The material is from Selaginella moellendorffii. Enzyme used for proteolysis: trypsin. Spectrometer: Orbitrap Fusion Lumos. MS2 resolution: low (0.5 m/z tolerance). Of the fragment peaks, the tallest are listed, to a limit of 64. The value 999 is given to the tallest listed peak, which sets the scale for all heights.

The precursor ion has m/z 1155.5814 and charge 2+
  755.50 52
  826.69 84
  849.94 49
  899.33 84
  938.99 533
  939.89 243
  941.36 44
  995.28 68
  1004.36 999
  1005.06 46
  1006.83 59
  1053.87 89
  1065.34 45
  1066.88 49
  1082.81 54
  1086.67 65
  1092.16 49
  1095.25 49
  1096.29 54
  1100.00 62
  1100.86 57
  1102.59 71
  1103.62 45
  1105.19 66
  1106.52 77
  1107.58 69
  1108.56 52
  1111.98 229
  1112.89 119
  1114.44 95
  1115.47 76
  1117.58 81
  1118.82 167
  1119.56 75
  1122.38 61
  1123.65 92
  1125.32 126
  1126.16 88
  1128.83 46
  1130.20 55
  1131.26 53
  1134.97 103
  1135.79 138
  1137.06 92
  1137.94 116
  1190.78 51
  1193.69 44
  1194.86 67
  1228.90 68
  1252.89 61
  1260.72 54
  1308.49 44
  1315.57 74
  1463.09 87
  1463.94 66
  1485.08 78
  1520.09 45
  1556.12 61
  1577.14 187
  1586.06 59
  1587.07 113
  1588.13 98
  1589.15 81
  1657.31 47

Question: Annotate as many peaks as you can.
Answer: {"755.50": "y6", "826.69": "y7", "899.33": "y17^2", "1004.36": "y19^2", "1053.87": "y20^2", "1082.81": "b11", "1086.67": "y9", "1135.79": "b12-H2O", "1228.90": "y11", "1463.09": "y13", "1463.94": "y13+i", "1485.08": "b15", "1520.09": "y14", "1556.12": "b16", "1577.14": "y15", "1657.31": "b17"}

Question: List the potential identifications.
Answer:
1) FGVPLGYGGPHAAFLATSQEYK: 99%

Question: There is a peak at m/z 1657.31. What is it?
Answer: m/z 1657.31 corresponds to b17, i.e. the first 17 residues (FGVPLGYGGPHAAFLAT), charge 1+.